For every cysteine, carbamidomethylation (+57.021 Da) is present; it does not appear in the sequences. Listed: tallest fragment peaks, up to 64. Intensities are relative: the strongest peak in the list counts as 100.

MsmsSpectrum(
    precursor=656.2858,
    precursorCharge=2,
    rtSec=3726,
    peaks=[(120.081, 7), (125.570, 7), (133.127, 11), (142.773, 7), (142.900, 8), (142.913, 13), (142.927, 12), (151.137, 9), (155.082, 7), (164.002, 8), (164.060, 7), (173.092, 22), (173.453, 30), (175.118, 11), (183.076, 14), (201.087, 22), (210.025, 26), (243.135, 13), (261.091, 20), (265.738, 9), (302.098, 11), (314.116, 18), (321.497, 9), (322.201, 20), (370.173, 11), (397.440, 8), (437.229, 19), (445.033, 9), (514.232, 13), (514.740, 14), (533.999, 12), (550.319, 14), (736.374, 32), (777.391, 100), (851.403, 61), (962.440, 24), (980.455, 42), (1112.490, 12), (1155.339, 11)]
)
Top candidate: EAMEDGEIDGNK(+4.03) - 99%
Modifications: a SILAC label on K12
Molecular formula: C51H78[2H]4N14O24S
Monoisotopic mass: 1310.5598 Da
Matched intensity: 50%
Cleavages seen: 8 of 11
Protein match: Nucleolin (NCL, P19338)
Protein's organism: Homo sapiens
Residues the ladder does not order: E1-A2, G6-E7, G10-N11
Peak annotations:
851.403,y8
980.455,y9
736.374,y7
962.440,y9-H2O
201.087,b2
173.092,a2
322.201,y3
261.091,internal ME
437.229,y4
314.116,b3-H2O
550.319,y5
183.076,b2-H2O
243.135,internal EI
133.127,y1-H2O
302.098,internal EDG
151.137,y1

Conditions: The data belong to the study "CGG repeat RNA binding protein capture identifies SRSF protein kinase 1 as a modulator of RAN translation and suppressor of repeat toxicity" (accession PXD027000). Derived from Homo sapiens. Recorded for this sample: strain: HEK293T; material: cells; extract: FLAG pull-down of PP7-tagged RNA. For digestion, trypsin was used. Fragmentation by HCD; spectra measured on Orbitrap Fusion.